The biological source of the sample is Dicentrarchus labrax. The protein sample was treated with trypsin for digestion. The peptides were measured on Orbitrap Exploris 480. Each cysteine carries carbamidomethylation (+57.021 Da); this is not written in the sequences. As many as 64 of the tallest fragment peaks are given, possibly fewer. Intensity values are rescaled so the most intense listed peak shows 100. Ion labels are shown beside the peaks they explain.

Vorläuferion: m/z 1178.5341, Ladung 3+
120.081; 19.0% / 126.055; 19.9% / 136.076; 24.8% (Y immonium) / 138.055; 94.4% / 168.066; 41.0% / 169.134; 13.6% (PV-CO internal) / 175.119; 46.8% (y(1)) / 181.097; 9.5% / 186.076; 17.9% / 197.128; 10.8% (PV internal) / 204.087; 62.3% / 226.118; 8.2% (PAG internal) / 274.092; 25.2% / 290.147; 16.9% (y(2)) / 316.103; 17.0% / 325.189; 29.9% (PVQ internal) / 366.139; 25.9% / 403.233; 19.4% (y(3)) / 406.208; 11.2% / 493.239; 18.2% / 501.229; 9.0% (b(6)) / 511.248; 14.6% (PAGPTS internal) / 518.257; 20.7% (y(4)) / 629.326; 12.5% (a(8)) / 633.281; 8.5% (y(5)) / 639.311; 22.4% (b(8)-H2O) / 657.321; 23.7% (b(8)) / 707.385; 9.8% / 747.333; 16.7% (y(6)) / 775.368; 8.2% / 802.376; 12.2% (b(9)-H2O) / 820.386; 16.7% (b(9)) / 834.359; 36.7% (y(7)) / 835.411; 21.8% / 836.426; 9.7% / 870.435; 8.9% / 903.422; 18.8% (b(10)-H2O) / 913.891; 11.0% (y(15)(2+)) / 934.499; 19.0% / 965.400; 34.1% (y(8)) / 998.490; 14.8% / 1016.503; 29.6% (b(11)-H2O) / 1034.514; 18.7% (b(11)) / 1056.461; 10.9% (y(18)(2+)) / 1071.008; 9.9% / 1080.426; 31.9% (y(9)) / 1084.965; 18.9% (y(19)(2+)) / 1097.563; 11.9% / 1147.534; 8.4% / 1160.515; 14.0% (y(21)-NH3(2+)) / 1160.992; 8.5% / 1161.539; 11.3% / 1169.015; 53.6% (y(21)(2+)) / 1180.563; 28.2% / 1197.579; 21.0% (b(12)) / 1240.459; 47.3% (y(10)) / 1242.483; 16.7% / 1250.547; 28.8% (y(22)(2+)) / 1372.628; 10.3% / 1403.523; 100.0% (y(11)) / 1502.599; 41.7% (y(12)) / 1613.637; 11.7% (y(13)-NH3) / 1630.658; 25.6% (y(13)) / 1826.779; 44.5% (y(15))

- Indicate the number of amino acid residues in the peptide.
  It contains 33 residues.

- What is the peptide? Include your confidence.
  AGSGLDGVYTIYPAGPTSPVQVYCDMSNDDIDR
Confidence in the match: near certain

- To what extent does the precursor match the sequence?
  By calculation the m/z is 1178.5327, which means an error of +1.2 ppm.

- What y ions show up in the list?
  y1, y2, y3, y4, y5, y6, y7, y8, y9, y10, y11, y12, y13, y15, y18, y19, y21 and y22.

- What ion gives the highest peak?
  The peak at m/z 1403.523 is assigned to y(11), which represents the last 11 residues (YCDMSNDDIDR), charge 1+.

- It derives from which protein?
  Fibrinogen C-terminal domain-containing protein (LOC127373807, A0A8C4H4H1), residues 30 to 62.